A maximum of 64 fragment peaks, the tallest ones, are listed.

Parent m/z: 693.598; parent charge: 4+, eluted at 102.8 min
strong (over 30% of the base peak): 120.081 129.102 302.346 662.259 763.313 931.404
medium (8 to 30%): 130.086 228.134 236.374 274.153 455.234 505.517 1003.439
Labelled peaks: 662.259 [b5]; 763.313 [b6 +T]; 931.404 [b8 +PA]; 129.102 [y1-H2O]; 130.086 [y1-NH3]; 228.134 [VQ internal]; 120.081 [F immonium]
Candidate peptides:
1. [Formyl]-DFYHATPAAFDVQTTTANGIKFSLK (35%)
2. something unlisted (65%)
Measured neutral mass: 2770.363 Da

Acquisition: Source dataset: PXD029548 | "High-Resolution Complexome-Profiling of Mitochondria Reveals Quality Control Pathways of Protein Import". Organism of origin: Saccharomyces cerevisiae. Sample conditions: material: isolated mitochondria; extract: digitonin-solubilised protein complexes, blue native gel slice; fraction: gel slice 113. Peptides were generated by digestion with trypsin. Analysis was carried out on Orbitrap Exploris 480.